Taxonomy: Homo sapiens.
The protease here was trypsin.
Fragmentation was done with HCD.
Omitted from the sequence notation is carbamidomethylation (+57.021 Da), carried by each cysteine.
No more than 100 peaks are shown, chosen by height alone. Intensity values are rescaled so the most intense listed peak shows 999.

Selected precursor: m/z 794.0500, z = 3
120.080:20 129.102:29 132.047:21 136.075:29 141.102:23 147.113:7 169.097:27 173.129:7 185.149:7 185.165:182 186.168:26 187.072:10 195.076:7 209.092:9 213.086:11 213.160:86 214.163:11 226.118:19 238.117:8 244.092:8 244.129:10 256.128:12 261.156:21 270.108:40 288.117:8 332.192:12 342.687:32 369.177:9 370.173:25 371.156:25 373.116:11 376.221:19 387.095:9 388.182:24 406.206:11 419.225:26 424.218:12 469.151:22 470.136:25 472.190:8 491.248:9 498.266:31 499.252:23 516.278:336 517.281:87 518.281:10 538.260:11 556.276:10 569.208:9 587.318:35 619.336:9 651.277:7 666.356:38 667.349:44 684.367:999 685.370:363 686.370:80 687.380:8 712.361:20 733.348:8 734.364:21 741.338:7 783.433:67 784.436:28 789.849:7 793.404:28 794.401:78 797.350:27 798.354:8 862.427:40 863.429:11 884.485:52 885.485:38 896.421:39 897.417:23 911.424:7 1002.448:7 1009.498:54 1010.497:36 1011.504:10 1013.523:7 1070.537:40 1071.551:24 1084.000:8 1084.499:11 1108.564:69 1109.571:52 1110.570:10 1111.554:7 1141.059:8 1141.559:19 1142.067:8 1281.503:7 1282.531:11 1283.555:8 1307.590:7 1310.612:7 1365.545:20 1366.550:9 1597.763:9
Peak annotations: y1 (147.113) | y2 (261.156) | y3 (332.192) | y4 (419.225) | y5 (516.278) | y6 (587.318) | y7 (684.367) | y7++ (342.687) | y8 (783.433) | y9 (884.485) | y10 (1013.523) | b10 (1310.612) | y1-H2O (129.102) | y2-NH3 (244.129) | y5-H2O (498.266) | y5-NH3 (499.252) | y7-H2O (666.356) | int(PA-CO) (141.102) | int(PA) (169.097) | int(GE) (187.072) | int(APS-H2O) (238.117) | int(DQ) (244.092) | int(APS) (256.128) | int(GET-H2O) (270.108) | int(GET) (288.117) | int(PSAN) (370.173) | int(PAPSA) (424.218) | int(PAPSAN) (538.260) | F immonium (120.080) | Y immonium (136.075) | y5 M+1 (517.281) | y5 M+2 (518.281) | y7 M+1 (685.370) | y7 M+2 (686.370) | y7 M+3 (687.380) | y8 M+1 (784.436) | y9 M+1 (885.485)
Top candidate: (+42.01)-VIYDKDQFVCGETVPAPSANK
Match confidence: 60%
Alternatives: VIYDK(+42.01)DQFVCGETVPAPSANK 30%
Organism: Homo sapiens | Measured neutral mass: 2379.128 Da